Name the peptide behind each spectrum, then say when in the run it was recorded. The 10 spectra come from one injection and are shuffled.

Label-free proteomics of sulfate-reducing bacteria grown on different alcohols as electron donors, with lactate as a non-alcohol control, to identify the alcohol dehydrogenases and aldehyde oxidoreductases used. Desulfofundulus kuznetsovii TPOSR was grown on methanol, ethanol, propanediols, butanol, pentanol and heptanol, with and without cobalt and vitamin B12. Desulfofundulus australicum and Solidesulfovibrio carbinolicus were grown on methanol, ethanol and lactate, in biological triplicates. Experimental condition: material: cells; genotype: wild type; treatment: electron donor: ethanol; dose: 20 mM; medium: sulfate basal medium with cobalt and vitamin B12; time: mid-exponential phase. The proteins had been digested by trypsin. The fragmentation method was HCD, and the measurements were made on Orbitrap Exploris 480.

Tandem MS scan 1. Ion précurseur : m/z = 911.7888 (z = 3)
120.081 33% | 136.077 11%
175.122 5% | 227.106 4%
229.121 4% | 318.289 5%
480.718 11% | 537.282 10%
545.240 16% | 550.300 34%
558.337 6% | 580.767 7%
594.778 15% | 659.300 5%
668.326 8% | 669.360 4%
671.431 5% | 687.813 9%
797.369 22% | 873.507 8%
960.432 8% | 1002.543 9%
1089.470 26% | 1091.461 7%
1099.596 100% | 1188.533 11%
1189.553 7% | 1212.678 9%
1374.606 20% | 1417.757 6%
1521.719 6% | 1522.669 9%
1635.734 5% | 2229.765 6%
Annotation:
175.12 → y1+
558.34 → y5+
671.43 → y6+
873.51 → y8+
1002.54 → y9+
1099.60 → y10+
550.30 → y10++
1212.68 → y11+
537.28 → b6+
668.33 → b7+
797.37 → b8+
960.43 → b9+
480.72 → b9++
1089.47 → b10+
545.24 → b10++
1188.53 → b11+
594.78 → b11++
659.30 → b12++
1374.61 → b13+
687.81 → b13++
227.11 → int. PE
229.12 → int. EV
120.08 → Imm-F
136.08 → Imm-Y
Match: HGATAVMEYEVEGFLPEAMLNGLVR, 99%
Retention time: 47.3 min

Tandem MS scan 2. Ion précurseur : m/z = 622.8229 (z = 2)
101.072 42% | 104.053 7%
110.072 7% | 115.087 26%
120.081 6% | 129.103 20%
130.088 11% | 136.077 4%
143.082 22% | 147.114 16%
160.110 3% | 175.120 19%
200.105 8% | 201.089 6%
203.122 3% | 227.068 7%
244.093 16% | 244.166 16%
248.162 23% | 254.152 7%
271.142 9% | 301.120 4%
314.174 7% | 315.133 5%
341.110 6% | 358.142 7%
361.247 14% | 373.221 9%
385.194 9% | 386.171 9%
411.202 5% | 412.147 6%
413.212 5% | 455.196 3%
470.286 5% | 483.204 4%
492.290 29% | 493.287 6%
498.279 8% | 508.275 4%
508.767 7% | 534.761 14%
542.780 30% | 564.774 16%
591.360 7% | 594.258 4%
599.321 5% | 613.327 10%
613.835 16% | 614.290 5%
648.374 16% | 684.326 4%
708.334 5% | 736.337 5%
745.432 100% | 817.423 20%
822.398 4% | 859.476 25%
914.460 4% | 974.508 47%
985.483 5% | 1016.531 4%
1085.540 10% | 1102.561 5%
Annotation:
147.11 → y1+
248.16 → y2+
361.25 → y3+
492.29 → y4+
591.36 → y5+
648.37 → y6+
745.43 → y7+
373.22 → y7++
859.48 → y8+
974.51 → y9+
1102.56 → y10+
143.08 → b2+
271.14 → b3+
386.17 → b4+
129.10 → y1-H2O+
130.09 → y1-NH3+
1085.54 → y10-NH3+
542.78 → y10-H2O++
736.34 → b8-NH3+
115.09 → a2+
200.11 → int. AQ
244.09 → int. QD
254.15 → int. PGV
315.13 → int. AQD
385.19 → int. PGVM
498.28 → int. PGVML
101.07 → Imm-Q
104.05 → Imm-M
Match: AAQDNPGVMLTK, 99%
Retention time: 17.6 min

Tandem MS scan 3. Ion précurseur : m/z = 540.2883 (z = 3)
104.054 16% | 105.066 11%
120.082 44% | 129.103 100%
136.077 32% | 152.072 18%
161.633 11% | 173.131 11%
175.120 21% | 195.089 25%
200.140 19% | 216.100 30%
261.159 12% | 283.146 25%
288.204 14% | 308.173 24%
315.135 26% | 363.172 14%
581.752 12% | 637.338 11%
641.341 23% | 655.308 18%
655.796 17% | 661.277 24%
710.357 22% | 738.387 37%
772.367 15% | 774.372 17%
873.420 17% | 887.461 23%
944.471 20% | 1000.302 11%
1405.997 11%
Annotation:
175.12 → y1+
288.20 → y2+
641.34 → y5+
772.37 → y6+
873.42 → y7+
944.47 → y8+
710.36 → y12++
200.14 → b2+
104.05 → Imm-M
120.08 → Imm-F
Match: AKSQFLATMSHEIR, 99%
Retention time: 21.0 min

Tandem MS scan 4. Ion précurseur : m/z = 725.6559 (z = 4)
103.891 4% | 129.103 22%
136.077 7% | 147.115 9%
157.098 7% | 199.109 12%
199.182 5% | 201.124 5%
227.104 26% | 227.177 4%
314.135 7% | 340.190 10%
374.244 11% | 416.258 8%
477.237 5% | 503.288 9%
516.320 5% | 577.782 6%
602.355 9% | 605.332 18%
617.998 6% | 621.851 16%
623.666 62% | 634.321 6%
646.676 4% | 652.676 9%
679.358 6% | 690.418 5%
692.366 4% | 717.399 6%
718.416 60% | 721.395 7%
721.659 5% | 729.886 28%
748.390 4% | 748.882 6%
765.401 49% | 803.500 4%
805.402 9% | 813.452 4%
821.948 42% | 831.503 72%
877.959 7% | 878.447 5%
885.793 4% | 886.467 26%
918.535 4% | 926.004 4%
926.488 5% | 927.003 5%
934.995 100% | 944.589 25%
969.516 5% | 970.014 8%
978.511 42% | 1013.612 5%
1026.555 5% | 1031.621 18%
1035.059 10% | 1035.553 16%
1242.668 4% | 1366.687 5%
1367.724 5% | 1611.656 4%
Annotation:
147.12 → y1+
374.24 → y3+
503.29 → y4+
602.36 → y5+
621.85 → y10++
679.36 → y11++
729.89 → y12++
765.40 → y13++
821.95 → y14++
935.00 → y16++
623.67 → y16+++
978.51 → y17++
652.68 → y17+++
1035.06 → y18++
605.33 → b5+
718.42 → b6+
831.50 → b7+
416.26 → b7++
944.59 → b8+
1031.62 → b9+
516.32 → b9++
129.10 → y1-H2O+
926.00 → y16-H2O++
926.49 → y16-NH3++
969.52 → y17-H2O++
970.01 → y17-NH3++
1026.56 → y18-NH3++
1013.61 → b9-H2O+
877.96 → b16-NH3++
721.40 → p-NH3++++
199.11 → int. PE-CO
199.18 → int. LL-CO
201.12 → int. LS
227.10 → int. PE
227.18 → int. LL
314.14 → int. SPE
340.19 → int. PEL
477.24 → int. YEAL
136.08 → Imm-Y
1035.55 → y18++ isotope
Match: KYEALLLLSPELATDNRQEIVENLK, 99%
Retention time: 35.5 min

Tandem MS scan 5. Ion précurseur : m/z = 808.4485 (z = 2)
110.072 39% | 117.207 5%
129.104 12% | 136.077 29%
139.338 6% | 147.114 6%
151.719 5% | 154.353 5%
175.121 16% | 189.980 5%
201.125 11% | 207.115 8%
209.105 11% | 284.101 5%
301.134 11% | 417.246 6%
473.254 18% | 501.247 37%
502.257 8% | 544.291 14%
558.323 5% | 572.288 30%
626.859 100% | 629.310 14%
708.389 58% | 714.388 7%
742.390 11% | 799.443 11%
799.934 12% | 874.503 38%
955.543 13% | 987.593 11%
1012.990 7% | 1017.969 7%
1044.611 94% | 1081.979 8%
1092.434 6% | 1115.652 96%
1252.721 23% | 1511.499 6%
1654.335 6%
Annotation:
175.12 → y1+
417.25 → y3+
874.50 → y7+
987.59 → y8+
1044.61 → y9+
1115.65 → y10+
558.32 → y10++
1252.72 → y11+
626.86 → y11++
708.39 → y12++
201.13 → b2+
501.25 → b4+
572.29 → b5+
629.31 → b6+
742.39 → b7+
473.25 → a4+
544.29 → a5+
799.44 → p-H2O++
799.93 → p-NH3++
209.11 → int. HA
301.13 → int. YH
110.07 → Imm-H
136.08 → Imm-Y
Match: SLYHAGISKIEIER, 99%
Retention time: 19.4 min

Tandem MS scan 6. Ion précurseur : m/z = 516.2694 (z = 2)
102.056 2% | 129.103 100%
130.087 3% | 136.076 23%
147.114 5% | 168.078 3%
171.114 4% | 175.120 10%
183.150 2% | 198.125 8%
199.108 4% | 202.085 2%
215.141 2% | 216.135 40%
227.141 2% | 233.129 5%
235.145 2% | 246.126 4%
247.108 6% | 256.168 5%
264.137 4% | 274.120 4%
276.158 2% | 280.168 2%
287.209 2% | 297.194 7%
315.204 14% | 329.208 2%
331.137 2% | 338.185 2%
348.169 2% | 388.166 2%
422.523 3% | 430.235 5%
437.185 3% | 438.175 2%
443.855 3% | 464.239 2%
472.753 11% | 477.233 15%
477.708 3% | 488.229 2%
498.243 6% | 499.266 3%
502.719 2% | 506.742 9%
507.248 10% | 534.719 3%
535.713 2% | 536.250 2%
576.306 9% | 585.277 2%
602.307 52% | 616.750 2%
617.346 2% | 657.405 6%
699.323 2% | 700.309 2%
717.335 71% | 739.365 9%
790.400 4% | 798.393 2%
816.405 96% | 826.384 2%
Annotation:
175.12 → y1+
602.31 → y5+
717.34 → y6+
816.41 → y7+
472.75 → y8++
216.14 → b2+
315.20 → b3+
430.24 → b4+
585.28 → y5-NH3+
699.32 → y6-H2O+
700.31 → y6-NH3+
798.39 → y7-H2O+
464.24 → y8-NH3++
198.13 → b2-H2O+
199.11 → b2-NH3+
297.19 → b3-H2O+
287.21 → a3+
Match: SKVDSPGWR, 99%
Retention time: 10.0 min

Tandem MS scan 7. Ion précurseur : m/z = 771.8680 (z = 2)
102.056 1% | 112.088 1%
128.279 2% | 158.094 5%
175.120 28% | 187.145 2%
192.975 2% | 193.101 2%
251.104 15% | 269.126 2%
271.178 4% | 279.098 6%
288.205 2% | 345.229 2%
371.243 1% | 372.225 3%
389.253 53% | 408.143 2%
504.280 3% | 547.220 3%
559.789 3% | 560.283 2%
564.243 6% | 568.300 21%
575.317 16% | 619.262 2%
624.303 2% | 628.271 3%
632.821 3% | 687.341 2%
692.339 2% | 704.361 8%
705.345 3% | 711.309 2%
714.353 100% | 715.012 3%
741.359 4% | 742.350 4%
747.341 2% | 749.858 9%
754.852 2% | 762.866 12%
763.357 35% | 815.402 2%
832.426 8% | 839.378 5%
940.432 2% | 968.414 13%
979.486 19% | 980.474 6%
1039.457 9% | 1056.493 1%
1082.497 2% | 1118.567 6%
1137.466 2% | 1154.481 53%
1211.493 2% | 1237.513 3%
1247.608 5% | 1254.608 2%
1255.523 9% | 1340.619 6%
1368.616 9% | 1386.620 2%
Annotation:
175.12 → y1+
288.21 → y2+
389.25 → y3+
504.28 → y4+
575.32 → y5+
704.36 → y6+
832.43 → y7+
979.49 → y8+
568.30 → y9++
632.82 → y10++
714.35 → y11++
279.10 → b2+
408.14 → b3+
564.24 → b4+
711.31 → b5+
839.38 → b6+
968.41 → b7+
1039.46 → b8+
1154.48 → b9+
1255.52 → b10+
628.27 → b10++
1368.62 → b11+
158.09 → y1-NH3+
271.18 → y2-NH3+
371.24 → y3-H2O+
372.23 → y3-NH3+
687.34 → y6-NH3+
1118.57 → y9-NH3+
559.79 → y9-NH3++
1247.61 → y10-NH3+
624.30 → y10-NH3++
705.35 → y11-H2O++
547.22 → b4-NH3+
1237.51 → b10-H2O+
619.26 → b10-H2O++
251.10 → a2+
1340.62 → a11+
762.87 → p-H2O++
763.36 → p-NH3++
102.06 → Imm-E
112.09 → Imm-R-NH3
Match: DYERFQEADTLR, 99%
Retention time: 20.3 min

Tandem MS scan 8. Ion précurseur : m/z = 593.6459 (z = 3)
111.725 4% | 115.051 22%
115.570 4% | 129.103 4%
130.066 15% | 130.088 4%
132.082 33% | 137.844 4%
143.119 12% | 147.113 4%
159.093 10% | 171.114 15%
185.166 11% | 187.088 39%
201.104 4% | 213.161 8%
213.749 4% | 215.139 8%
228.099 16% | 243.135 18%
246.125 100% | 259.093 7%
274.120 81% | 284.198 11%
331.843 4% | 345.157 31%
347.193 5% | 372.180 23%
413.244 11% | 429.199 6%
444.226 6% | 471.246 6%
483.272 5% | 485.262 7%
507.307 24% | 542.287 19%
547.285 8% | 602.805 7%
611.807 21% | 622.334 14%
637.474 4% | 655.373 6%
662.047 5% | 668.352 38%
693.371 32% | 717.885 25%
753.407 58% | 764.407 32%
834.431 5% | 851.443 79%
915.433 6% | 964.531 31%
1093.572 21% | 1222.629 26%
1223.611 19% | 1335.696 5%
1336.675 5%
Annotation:
147.11 → y1+
507.31 → y4+
622.33 → y5+
693.37 → y6+
347.19 → y6++
764.41 → y7+
851.44 → y8+
964.53 → y9+
1093.57 → y10+
547.29 → y10++
611.81 → y11++
1335.70 → y12+
668.35 → y12++
717.89 → y13++
753.41 → y14++
274.12 → b2+
345.16 → b3+
444.23 → b4+
129.10 → y1-H2O+
130.09 → y1-NH3+
602.81 → y11-H2O++
246.13 → a2+
143.12 → int. AV-CO
171.11 → int. AV
185.17 → int. VI-CO
213.16 → int. VI
215.14 → int. IE-CO
243.14 → int. IE
259.09 → int. EE
284.20 → int. AVI
372.18 → int. IEE
413.24 → int. AVIE
471.25 → int. VIEE
485.26 → int. IEEL
159.09 → Imm-W
Match: SWAVIEELSAADGRFK, 99%
Retention time: 36.3 min

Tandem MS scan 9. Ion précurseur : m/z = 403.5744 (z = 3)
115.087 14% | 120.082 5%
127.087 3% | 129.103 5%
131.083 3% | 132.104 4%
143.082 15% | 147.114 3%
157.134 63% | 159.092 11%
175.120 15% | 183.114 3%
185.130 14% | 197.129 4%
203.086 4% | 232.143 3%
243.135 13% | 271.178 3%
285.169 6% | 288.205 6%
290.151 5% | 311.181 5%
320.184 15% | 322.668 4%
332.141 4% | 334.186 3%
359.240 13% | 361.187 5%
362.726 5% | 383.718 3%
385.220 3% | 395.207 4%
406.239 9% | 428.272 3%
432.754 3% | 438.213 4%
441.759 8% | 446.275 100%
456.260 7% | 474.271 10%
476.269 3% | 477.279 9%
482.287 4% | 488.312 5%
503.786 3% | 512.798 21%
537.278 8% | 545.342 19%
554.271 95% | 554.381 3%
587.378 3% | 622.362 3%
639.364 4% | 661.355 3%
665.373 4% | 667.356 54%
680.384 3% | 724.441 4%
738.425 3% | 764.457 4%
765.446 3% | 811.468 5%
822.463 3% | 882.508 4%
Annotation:
132.10 → y1+
488.31 → y4+
587.38 → y5+
724.44 → y6+
362.73 → y6++
811.47 → y7+
406.24 → y7++
882.51 → y8+
441.76 → y8++
477.28 → y9++
512.80 → y10++
185.13 → b2+
243.14 → y2-H2O+
432.75 → y8-H2O++
503.79 → y10-H2O++
157.13 → a2+
395.21 → int. ASHV
Match: AIAAASHVKVEL, 99%
Probable co-eluting peptide: GARPGDLVSAIR/3 at m/z 404.57, with y1+ 175.12, b3+ 285.17, y2+ 288.21, y4+ 446.28, y5+ 545.34, b6+ 554.27, b7+ 667.36
Retention time: 19.6 min

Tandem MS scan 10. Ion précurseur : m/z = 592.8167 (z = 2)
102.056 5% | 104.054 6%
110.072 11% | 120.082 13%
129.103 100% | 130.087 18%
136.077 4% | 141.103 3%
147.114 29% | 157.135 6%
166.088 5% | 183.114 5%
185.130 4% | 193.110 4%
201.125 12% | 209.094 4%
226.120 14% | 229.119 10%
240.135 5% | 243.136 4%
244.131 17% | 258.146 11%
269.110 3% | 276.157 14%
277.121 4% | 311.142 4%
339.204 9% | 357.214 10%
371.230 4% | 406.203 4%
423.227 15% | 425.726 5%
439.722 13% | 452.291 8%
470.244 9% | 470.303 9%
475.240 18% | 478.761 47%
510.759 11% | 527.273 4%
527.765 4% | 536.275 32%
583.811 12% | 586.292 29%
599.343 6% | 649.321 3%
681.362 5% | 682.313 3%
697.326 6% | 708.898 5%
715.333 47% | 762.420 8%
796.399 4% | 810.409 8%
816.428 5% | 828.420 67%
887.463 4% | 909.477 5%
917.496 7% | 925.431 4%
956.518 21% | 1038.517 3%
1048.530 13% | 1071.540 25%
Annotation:
147.11 → y1+
276.16 → y2+
423.23 → y3+
586.29 → y4+
715.33 → y5+
828.42 → y6+
956.52 → y7+
478.76 → y7++
1071.54 → y8+
536.28 → y8++
229.12 → b2+
357.21 → b3+
470.30 → b4+
599.34 → b5+
909.48 → b7+
1038.52 → b8+
129.10 → y1-H2O+
130.09 → y1-NH3+
258.15 → y2-H2O+
406.20 → y3-NH3+
697.33 → y5-H2O+
810.41 → y6-H2O+
470.24 → y7-NH3++
527.27 → y8-H2O++
527.77 → y8-NH3++
339.20 → b3-H2O+
452.29 → b4-H2O+
510.76 → b8-H2O++
201.13 → a2+
583.81 → p-H2O++
243.14 → int. LE
244.13 → int. DK
277.12 → int. FE
311.14 → int. YF
371.23 → int. KLE
102.06 → Imm-E
120.08 → Imm-F
136.08 → Imm-Y
Match: LDKLEYFEK, 99%
Retention time: 20.9 min